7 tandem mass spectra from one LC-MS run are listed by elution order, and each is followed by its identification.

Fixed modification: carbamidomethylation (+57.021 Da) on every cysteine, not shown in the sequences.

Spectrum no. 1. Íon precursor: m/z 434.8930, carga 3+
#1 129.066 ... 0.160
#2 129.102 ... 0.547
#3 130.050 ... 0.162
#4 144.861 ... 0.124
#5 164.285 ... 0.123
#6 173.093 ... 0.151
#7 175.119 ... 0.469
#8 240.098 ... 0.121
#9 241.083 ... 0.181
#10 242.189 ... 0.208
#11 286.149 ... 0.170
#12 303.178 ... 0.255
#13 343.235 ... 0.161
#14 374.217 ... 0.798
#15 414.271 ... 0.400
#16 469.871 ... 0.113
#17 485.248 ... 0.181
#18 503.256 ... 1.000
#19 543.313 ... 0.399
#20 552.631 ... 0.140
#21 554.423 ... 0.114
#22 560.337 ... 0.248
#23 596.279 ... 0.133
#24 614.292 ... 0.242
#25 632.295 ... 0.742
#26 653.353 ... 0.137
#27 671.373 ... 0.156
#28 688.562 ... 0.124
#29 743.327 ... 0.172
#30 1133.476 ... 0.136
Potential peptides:
#1 KITAEQEEAQR 0.99
Annotated peaks: y1 175.119, y2 303.178, y3 374.217, y4 503.256, y5 632.295, b2 242.189, b3 343.235, b4 414.271, b5 543.313, b6 671.373, y2-NH3 286.149, y4-H2O 485.248, y5-H2O 614.292, y6-NH3 743.327, internal TA 173.093

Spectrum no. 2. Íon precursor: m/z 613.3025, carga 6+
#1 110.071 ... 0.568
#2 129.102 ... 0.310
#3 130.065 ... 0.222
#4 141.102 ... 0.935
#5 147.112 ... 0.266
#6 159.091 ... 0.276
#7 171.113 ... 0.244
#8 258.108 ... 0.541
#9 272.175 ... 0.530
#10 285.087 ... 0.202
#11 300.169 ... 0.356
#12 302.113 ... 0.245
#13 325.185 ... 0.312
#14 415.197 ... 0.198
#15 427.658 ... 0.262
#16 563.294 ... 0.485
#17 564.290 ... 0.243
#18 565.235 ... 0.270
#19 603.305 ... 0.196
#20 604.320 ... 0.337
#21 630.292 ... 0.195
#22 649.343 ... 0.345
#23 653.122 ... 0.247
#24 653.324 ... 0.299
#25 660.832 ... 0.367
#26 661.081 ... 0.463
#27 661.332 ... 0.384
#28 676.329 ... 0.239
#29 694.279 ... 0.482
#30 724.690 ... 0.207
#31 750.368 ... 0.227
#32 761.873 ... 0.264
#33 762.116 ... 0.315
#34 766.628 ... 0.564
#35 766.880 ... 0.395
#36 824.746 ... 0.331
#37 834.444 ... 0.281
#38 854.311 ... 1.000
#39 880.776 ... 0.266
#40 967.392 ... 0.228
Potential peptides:
#1 IWDPTPSHTPAGAATPGRGDTPGHATPGHGGATSSARK 0.90
Annotated peaks: y1 147.112, y6++ 325.185, y9 834.444, y12++ 563.294, y14++ 649.343, y23+++ 724.690, y27+++ 824.746, y29+++ 880.776, b2 300.169, b3 415.197, y1-H2O 129.102, a2 272.175, imm H 110.071, imm W 159.091

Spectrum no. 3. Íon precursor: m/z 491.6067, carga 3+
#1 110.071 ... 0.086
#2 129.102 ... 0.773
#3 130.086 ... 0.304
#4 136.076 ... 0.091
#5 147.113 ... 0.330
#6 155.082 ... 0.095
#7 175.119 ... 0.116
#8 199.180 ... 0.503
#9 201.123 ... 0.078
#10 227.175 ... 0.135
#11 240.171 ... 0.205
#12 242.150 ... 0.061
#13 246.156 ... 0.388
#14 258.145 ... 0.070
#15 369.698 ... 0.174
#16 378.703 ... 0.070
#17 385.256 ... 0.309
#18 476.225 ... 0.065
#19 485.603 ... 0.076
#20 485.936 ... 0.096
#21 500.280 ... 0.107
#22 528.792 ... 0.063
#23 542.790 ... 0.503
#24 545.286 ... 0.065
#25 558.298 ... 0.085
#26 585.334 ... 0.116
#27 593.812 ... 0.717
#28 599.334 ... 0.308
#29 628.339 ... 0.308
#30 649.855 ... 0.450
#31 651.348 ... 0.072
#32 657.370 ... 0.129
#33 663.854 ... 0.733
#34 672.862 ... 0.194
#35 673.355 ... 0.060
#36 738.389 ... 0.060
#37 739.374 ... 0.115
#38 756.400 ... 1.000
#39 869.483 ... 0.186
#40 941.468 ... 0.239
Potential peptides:
#1 REVETLRAELEK 0.90
Annotated peaks: y1 147.113, b9++ 542.790, b10++ 599.334, b11++ 663.854, y1-H2O 129.102, y1-NH3 130.086, y2-H2O 258.145, y4-H2O 500.280, y10-H2O++ 585.334, y11-H2O++ 649.855, parent-H2O+++ 485.603, parent-NH3+++ 485.936
Probably mixed in: IIQQDPLR [z=2] - y1 175.119, b2 227.175, y3 385.256, y5 628.339, y6 756.400, y7 869.483

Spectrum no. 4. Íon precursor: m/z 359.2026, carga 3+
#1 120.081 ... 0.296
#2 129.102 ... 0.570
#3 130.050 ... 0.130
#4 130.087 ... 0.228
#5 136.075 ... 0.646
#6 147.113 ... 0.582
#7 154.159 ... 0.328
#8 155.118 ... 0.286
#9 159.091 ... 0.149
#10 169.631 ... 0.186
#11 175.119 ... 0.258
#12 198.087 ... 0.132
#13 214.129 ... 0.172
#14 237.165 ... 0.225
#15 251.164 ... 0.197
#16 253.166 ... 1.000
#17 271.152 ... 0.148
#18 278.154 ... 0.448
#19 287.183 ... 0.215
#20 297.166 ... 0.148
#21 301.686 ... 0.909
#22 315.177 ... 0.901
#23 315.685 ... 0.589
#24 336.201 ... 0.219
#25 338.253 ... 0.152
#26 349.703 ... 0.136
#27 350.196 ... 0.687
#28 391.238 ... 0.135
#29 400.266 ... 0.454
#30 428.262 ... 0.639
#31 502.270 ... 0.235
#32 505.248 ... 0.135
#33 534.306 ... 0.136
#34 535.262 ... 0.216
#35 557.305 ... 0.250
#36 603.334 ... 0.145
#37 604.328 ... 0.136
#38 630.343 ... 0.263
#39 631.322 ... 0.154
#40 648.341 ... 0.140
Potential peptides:
#1 RGTLEQIMK 0.99
Annotated peaks: y1 147.113, y2 278.154, y3 391.238, y5 648.341, b2 214.129, b3 315.177, b4 428.262, b5 557.305, y1-H2O 129.102, y1-NH3 130.087, y4-NH3 502.270, b3-H2O 297.166, a3 287.183, a4 400.266

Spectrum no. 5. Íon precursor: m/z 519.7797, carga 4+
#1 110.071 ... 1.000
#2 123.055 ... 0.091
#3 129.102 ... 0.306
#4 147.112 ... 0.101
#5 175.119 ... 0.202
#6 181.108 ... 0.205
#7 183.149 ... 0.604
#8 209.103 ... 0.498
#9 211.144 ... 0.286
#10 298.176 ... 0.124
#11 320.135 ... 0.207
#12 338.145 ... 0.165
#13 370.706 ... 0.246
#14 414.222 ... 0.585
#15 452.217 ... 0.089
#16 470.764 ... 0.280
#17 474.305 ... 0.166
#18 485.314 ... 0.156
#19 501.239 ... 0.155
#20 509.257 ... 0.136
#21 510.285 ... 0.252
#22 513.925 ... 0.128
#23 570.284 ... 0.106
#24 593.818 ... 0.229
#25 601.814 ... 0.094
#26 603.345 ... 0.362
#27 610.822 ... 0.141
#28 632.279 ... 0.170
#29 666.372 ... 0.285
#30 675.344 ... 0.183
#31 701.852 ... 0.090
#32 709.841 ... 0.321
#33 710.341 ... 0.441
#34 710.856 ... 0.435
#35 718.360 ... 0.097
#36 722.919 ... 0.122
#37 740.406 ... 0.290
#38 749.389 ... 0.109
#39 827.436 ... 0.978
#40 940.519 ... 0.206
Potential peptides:
#1 SREQMINDRIGYKPQLK 0.90
Annotated peaks: y1 147.112, y11++ 666.372, y12++ 722.919, b4 501.239, b5 632.279, y1-H2O 129.102

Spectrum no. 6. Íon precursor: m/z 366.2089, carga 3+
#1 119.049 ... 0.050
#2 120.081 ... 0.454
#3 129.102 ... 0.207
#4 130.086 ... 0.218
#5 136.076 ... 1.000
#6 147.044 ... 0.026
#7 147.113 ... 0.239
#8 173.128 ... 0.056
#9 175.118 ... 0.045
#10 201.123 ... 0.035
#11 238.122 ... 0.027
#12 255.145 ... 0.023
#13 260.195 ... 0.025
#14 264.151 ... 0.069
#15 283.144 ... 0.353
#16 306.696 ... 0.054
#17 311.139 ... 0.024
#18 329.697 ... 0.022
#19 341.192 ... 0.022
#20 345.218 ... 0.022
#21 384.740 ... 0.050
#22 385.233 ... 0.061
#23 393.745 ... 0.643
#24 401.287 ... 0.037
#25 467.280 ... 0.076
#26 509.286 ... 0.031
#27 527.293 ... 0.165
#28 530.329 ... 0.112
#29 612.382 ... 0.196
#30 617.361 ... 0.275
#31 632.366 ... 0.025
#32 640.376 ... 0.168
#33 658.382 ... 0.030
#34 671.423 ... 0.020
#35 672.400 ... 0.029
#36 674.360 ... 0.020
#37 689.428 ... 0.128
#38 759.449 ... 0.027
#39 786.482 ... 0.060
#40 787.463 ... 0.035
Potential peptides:
#1 YFPSRVSIK 0.99
Annotated peaks: y1 147.113, y2 260.195, y6 689.428, y6++ 345.218, y7 786.482, y7++ 393.745, y8++ 467.280, b2 311.139, y1-H2O 129.102, y1-NH3 130.086, y6-H2O 671.423, y6-NH3 672.400, y7-H2O++ 384.740, y7-NH3++ 385.233, a2 283.144, internal SI-CO 173.128, internal SI 201.123, internal PSR 341.192, internal PSRVS 527.293, internal PSRVSI 640.376, imm F 120.081, imm Y 136.076

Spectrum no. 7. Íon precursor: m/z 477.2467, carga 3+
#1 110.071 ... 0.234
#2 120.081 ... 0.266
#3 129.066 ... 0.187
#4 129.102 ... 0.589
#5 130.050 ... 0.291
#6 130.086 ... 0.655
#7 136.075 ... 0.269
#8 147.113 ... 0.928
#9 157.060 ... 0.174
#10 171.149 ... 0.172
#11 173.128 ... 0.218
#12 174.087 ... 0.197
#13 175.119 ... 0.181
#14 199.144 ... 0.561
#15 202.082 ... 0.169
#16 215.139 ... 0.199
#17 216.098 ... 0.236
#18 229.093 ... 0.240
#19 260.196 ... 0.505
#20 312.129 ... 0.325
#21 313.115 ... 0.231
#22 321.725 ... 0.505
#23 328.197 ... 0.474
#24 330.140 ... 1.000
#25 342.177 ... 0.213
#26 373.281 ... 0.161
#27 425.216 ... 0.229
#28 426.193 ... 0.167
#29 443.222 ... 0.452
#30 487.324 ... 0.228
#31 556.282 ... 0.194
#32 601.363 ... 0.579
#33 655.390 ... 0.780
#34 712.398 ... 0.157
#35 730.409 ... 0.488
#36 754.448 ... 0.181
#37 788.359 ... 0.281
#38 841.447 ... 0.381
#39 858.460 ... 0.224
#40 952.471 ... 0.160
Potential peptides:
#1 NSQLEQENNLLK 0.99
Annotated peaks: y1 147.113, y2 260.196, y3 373.281, y4 487.324, y5 601.363, y6 730.409, y7 858.460, b2 202.082, b3 330.140, b4 443.222, y1-H2O 129.102, y1-NH3 130.086, y6-H2O 712.398, y7-NH3 841.447, b3-H2O 312.129, b3-NH3 313.115, b4-H2O 425.216, b4-NH3 426.193, a2 174.087, internal SQ 216.098, internal NN 229.093, internal NNL 342.177

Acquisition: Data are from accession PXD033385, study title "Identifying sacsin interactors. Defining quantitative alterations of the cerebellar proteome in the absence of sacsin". Species in the dataset: Homo sapiens and Mus musculus. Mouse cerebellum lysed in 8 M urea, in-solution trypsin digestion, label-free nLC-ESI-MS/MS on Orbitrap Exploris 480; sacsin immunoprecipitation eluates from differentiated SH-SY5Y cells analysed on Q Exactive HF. Experimental condition: strain: C57BL/6; material: cerebellum; genotype: wild type; extract: whole tissue lysate (8 M urea); method: Orbitrap Exploris 480. Protease: trypsin. Fragmentation by HCD.